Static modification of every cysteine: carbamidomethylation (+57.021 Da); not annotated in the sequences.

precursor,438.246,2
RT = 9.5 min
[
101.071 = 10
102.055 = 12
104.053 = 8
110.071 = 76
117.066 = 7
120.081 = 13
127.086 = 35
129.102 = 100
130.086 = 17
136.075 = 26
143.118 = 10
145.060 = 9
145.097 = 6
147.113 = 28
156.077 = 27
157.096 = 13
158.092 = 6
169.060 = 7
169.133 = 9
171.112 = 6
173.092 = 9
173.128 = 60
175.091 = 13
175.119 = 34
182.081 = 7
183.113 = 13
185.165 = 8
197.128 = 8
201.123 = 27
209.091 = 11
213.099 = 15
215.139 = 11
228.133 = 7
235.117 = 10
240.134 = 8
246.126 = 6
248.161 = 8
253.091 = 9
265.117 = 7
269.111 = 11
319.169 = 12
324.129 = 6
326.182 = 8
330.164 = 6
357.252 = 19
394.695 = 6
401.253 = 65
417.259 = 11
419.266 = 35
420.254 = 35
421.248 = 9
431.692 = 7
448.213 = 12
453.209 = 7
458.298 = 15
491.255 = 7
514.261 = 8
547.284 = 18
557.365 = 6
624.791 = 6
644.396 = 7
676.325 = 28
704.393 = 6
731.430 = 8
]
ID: GSSSVTPLK - good
Chemical formula: C37H66N10O14; Calculated monoisotopic mass: 874.4760 Da; Matched intensity: 21%; Measured neutral mass: 874.477 Da
Identified fragments: y1-18 (129.102) | y1 (147.113) | y3 (357.252) | y1-17 (130.086) | y4 (458.298) | b2 (145.060) | y7 (731.430) | y6 (644.396) | a2 (117.066) | y5 (557.365)

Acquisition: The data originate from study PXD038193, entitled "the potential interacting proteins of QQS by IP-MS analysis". The origin of the sample is Arabidopsis thaliana. Proteolytic enzyme: trypsin. Instrument and fragmentation method: LTQ, HCD.